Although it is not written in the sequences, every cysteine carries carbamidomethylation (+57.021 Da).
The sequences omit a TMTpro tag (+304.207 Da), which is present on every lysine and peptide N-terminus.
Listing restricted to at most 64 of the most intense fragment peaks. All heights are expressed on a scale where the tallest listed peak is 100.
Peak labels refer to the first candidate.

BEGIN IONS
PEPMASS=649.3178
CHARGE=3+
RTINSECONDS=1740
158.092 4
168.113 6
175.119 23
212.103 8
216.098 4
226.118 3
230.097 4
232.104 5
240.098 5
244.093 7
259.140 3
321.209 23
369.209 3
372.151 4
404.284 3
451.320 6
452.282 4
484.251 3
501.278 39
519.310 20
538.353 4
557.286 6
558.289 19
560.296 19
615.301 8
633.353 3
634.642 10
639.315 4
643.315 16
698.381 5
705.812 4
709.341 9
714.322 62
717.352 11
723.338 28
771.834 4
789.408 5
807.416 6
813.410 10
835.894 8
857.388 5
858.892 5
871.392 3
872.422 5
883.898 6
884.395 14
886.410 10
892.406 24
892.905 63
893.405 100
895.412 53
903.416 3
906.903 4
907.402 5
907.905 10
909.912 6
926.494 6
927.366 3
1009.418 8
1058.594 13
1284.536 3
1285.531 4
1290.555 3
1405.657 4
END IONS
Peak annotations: y1-NH3 = 158.09, y1 = 175.12, y2-NH3 = 259.14, b1 = 404.28, y4-NH3 = 484.25, y4 = 501.28, b2 = 519.31, b3 = 633.35, precursor-H2O+++ = 643.32, y13-NH3++ = 705.81, y13++ = 714.32, y6 = 717.35, y14++ = 771.83, b5-H2O = 789.41, b5 = 807.42, y9-NH3 = 1009.42
Best candidate: VDNSSLTGESEPQTR and a sodium ion in place of a proton (+21.982 Da), position not fixed by the fragments
Reliability: fairly confident
Observed mass: 1944.932 Da

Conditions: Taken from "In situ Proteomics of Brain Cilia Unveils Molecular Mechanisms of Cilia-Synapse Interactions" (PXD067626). Biological source: Mus musculus. Conditions of this sample: extract: streptavidin-enriched biotinylated proteins; fraction: fraction 2. Digestion protease: trypsin. The data were collected using HCD fragmentation.